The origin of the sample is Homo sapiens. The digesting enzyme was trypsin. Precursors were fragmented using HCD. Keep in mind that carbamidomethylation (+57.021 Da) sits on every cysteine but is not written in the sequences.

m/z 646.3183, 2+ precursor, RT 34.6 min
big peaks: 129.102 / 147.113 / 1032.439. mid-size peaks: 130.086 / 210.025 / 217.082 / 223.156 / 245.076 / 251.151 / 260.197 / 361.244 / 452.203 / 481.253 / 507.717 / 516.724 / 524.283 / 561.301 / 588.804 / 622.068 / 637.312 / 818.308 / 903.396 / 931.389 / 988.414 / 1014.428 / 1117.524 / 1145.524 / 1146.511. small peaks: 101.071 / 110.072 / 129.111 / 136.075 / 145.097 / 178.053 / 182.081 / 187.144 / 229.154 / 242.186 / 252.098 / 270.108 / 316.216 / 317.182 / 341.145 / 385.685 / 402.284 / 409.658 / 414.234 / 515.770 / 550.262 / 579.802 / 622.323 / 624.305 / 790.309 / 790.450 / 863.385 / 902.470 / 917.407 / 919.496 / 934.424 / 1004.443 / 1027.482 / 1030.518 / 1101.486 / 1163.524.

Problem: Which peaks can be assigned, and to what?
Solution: y1 147.11 | y2 260.20 | y3 361.24 | y7 919.50 | y8^2 524.28 | y9^2 588.80 | b2 245.08 | b6 818.31 | b6^2 409.66 | b7 931.39 | b8 1032.44 | b8^2 516.72 | b9 1145.52 | y1-18 129.10 | y1-17 130.09 | y2-18 242.19 | y7-17 902.47 | y8-17^2 515.77 | y9-18^2 579.80 | b8-18 1014.43 | b8-18^2 507.72 | a2 217.08 | a6 790.31 | a7 903.40 | a8 1004.44 | a9 1117.52 | precursor-18^2 637.31 | imm(Q) 101.07

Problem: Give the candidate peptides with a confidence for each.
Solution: DEQERCITIK
Est. probability: 99%

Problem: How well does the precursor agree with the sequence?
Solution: The computed m/z is 646.3192; the error is therefore -1.4 ppm.